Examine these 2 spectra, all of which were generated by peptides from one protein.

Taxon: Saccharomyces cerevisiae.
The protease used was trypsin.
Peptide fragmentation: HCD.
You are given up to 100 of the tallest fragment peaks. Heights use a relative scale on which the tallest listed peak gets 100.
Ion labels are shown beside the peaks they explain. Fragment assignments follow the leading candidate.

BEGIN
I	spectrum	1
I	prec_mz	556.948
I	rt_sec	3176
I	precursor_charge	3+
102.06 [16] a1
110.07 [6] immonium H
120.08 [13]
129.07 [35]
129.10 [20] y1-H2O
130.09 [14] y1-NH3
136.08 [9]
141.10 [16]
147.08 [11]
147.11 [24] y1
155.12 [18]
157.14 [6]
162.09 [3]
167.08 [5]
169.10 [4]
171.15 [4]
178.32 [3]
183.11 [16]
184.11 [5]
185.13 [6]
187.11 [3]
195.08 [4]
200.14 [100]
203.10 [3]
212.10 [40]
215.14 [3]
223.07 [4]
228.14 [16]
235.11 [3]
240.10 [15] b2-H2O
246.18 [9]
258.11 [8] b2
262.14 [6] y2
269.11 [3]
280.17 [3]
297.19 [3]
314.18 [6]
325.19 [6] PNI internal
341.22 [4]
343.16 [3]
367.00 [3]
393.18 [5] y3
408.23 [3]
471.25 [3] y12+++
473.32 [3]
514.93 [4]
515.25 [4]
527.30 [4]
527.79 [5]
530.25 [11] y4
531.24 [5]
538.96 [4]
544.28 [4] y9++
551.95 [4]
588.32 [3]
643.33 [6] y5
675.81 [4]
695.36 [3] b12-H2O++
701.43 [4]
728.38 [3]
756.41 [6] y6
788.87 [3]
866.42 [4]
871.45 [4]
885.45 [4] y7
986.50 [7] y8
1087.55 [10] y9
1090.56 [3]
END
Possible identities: {"EQPNITTEILHMDK": 0.99}

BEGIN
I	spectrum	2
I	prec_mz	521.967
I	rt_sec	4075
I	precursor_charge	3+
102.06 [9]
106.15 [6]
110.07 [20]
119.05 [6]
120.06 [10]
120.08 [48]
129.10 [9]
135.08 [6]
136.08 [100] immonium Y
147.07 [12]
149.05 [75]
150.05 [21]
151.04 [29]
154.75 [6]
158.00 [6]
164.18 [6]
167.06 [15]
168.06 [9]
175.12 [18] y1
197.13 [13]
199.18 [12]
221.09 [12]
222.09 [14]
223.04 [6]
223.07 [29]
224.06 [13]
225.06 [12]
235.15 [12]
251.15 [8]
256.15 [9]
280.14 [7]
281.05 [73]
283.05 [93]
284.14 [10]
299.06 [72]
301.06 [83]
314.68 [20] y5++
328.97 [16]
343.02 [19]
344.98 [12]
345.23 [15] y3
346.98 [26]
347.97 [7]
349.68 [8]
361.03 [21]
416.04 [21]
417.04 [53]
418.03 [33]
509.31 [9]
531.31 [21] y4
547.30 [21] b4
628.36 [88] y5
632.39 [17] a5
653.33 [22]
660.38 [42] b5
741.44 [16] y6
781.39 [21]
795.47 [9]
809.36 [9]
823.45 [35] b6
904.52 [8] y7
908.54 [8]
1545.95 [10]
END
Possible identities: {"RLYNIYLPWAVR": 0.99}

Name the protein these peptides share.
Ubiquinone biosynthesis protein COQ4, mitochondrial (COQ4, O13525).

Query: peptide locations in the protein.
EQPNITTEILHMDK (148-161), RLYNIYLPWAVR (260-271).

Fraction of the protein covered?
Out of 335 residues, 26; that is 8%.